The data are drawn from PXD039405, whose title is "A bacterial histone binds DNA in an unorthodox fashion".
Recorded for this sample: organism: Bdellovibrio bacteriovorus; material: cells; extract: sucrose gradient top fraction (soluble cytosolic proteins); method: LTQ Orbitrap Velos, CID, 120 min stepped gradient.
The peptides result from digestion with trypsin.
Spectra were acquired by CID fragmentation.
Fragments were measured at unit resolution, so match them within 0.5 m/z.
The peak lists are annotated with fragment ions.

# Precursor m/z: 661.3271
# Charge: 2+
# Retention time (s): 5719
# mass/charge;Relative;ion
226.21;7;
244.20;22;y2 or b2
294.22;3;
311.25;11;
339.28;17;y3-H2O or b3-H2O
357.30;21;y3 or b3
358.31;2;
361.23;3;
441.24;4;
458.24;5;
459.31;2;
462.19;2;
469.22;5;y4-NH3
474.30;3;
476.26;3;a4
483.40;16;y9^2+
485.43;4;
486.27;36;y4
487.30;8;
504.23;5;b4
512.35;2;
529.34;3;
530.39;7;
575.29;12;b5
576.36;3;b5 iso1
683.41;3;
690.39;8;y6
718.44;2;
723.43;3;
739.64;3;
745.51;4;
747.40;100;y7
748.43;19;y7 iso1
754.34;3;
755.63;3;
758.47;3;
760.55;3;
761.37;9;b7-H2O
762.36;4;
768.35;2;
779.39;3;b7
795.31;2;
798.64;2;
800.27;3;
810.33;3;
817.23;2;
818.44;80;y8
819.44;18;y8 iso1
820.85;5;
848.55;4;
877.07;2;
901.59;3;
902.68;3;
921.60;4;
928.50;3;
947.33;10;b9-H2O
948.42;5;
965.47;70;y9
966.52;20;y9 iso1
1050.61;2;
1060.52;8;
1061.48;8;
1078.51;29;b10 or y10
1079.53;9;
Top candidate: ENIFAGM(ox)GELPK, almost certain, 99%
Modifications: oxidation on M7
Precursor error: +1.0 ppm
Matched intensity: 75%
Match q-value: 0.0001
From protein: Energy-dependent translational throttle protein EttA (ettA, A0A1Z3NA05)
Species: Bdellovibrio bacteriovorus
Observed mass: 1320.640 Da